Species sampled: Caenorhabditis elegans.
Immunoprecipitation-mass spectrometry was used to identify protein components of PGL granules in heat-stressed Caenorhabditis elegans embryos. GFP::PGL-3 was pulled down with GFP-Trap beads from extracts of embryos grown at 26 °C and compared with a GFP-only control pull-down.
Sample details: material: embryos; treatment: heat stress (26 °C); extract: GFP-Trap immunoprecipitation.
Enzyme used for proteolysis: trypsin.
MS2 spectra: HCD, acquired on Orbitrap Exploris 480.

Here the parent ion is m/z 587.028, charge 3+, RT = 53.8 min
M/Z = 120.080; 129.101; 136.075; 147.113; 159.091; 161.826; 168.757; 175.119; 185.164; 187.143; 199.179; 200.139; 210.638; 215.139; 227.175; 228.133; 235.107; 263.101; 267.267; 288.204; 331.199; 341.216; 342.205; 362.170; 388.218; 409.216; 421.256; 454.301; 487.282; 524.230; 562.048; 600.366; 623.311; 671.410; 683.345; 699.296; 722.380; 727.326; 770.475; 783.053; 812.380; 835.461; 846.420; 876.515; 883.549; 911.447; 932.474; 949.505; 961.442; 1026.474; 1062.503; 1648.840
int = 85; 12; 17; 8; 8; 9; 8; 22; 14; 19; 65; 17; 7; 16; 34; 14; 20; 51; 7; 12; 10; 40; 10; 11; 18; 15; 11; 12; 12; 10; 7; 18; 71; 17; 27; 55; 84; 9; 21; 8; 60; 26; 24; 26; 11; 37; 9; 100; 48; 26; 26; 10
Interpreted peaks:
147.11,y1
331.20,y3
388.22,y4
487.28,y5
600.37,y6
671.41,y7
770.48,y8
883.55,y9
876.52,b8
129.10,y1-H2O
What it could be: {"KPIETPPIIVAIVGPSK": "90%"}
Calculated monoisotopic mass: 1758.0655 Da; Share of listed intensity explained: 12%; Bond coverage: 8 of 16; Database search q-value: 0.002; From protein: Bms1-type G domain-containing protein (CELE_Y61A9LA.10, Q9N306); Protein positions: 73-89; Residues the ladder does not order: K1-I8, P15-S16